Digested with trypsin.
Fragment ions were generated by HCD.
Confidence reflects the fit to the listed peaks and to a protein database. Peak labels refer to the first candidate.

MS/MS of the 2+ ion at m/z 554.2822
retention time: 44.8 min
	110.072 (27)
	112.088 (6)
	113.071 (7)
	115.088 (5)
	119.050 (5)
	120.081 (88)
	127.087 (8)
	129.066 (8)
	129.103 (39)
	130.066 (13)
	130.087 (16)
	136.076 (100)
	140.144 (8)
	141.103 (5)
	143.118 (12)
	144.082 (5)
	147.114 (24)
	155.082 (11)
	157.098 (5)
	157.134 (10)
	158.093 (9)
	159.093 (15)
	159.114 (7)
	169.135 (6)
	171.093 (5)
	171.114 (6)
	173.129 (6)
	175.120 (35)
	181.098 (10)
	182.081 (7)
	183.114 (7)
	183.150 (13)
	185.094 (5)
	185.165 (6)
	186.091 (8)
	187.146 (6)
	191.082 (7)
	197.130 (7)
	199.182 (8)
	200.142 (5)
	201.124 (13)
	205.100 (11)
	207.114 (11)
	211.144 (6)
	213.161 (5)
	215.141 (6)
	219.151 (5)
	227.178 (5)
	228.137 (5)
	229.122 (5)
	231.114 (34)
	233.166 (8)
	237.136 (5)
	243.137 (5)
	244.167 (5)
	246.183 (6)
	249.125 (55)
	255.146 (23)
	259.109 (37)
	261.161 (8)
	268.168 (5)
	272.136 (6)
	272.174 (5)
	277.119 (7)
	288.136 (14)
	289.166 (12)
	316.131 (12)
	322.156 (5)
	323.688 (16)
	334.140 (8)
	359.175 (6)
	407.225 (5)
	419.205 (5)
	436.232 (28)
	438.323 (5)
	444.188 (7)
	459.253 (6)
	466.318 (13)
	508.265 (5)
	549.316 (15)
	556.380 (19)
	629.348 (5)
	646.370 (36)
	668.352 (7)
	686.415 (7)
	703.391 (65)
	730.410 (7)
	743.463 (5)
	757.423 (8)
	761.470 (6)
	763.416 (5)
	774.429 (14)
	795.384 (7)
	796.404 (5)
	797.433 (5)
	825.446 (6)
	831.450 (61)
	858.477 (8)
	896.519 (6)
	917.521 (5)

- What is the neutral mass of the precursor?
  The neutral mass is 1106.550 Da, from (m/z − 1.00728) × 2.

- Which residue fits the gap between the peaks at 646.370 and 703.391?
  The peaks are 57.021 apart, matching glycine (G) with residue mass 57.021.

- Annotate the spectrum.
  175.120,y1
289.166,y2
436.232,y3
549.316,y4
646.370,y5
323.688,y5++
703.391,y6
774.429,y7
831.450,y8
277.119,b2
334.140,b3
158.093,y1-NH3
272.136,y2-NH3
419.205,y3-NH3
629.348,y5-NH3
259.109,b2-H2O
316.131,b3-H2O
444.188,b5-H2O
249.125,a2
268.168,internal-GPL
112.088,immonium R-NH3
120.081,immonium F

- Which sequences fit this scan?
  EFGAGPLFNR
Confidence: 99%

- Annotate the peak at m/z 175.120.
  m/z 175.120 is y1: the last residue (R), charge 1+.

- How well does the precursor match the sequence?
  Using the theoretical m/z of 554.2827, one obtains an error of -0.9 ppm.

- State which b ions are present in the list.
  b2 and b3.